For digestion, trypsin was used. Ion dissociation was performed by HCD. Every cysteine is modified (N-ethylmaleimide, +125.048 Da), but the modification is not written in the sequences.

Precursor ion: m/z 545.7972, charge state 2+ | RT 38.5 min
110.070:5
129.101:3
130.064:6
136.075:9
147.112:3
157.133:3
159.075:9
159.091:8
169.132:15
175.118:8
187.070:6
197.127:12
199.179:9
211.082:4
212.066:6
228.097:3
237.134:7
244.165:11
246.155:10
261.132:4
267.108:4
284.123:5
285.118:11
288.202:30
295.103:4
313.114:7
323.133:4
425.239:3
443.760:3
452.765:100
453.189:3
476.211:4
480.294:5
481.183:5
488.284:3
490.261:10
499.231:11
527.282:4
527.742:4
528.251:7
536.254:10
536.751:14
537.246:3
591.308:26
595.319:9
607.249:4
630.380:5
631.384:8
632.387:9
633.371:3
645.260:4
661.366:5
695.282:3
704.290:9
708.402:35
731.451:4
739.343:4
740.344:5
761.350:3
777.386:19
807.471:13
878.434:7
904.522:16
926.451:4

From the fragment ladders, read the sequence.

Neutral mass 1089.580 Da (precursor m/z 545.7972, 2+).

Starting from water plus a proton (19.018), the y series reads from the C-terminus:
y1 147.112: +128.094 = K
y2 244.165: +97.053 = P
y4 480.294: +236.129 = maybe H + V; order not shown
y5 595.319: +115.025 = D
y6 708.402: +113.083 = L/I
y7 807.471: +99.069 = V
y8 904.522: +97.051 = P
What remains between the final y ion and the whole peptide (MH+)? 186.07 = maybe W, or A + D, or E + G; order not shown

b ladder, starting at 1.007 for a proton, read from the N-terminus:
b? 187.070: +186.063 = maybe W, or A + D, or E + G; order not shown
b? 284.123: +97.053 = P

That gives (186.063 Da)PVLD(236.129 Da)PK; these steps do not settle the rest. Leu and Ile weigh the same, so both are written L.

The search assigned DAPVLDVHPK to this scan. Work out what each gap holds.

Gap 186.063 -> DA (186.064)
Gap 236.129 -> VH (236.127)
The whole peptide comes to 1089.582 Da, against 1089.580 measured.

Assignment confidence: high, 99%
Fragment annotation:
452.765 y8++
708.402 y6
904.522 y8
807.471 y7
244.165 y2
159.075 a2
595.319 y5
187.070 b2
110.070 H immonium
661.366 int PVLDVH
480.294 y4
284.123 b3
443.760 y8-H2O++
425.239 int PVLD
129.101 y1-H2O
488.284 y9++
147.112 y1